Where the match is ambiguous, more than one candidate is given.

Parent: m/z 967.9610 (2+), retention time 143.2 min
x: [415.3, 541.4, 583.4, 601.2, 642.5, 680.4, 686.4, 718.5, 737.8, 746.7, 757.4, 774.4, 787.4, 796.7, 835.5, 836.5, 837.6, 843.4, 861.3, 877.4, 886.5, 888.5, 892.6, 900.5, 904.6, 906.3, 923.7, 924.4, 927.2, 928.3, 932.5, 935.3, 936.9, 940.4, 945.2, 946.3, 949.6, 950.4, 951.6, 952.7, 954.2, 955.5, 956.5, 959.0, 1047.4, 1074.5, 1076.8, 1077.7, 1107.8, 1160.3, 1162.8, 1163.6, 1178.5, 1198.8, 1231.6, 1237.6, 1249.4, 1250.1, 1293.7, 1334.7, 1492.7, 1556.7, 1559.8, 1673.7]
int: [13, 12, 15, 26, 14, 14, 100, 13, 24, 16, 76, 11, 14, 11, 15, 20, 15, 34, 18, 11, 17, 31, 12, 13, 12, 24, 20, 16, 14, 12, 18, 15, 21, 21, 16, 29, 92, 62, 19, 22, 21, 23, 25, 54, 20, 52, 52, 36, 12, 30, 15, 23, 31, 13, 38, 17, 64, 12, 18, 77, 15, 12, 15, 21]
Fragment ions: a4 (415.3); b6-H2O (583.4); b6 (601.2); b7-H2O (680.4); y6 (686.4); y12^2+ (718.5); y7 (757.4); y14^2+ (796.7); b8-H2O (843.4); b8 (861.3); y8 (888.5); parent-H2O^2+ (959.0); b9 (1047.4); y9 (1074.5); b10 (1178.5); b11-H2O (1231.6); y10 (1237.6); b11 (1249.4); y11 (1334.7); y13 (1492.7); b14-H2O (1556.7); b15 (1673.7)
Rank 1: [-17.0265]-QTMVGTPYWMAPEVVSR
Probability correct: 0.99
Could also be: n/a
Mods: cyclisation to pyroglutamate on the N-terminus | Theoretical neutral mass: 1933.9066 Da | Explained intensity: 45% | Cleavages seen: 10 of 16 | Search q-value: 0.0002

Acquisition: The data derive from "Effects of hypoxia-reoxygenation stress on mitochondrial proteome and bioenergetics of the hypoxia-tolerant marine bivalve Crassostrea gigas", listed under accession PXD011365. Organism: Magallana gigas. Sample conditions: material: gill mitochondria; extract: phosphoprotein-enriched mitochondrial proteins. The protease used was trypsin. Tandem mass spectra were obtained by CID. Fragment masses are of low resolution, good to about 0.5 m/z.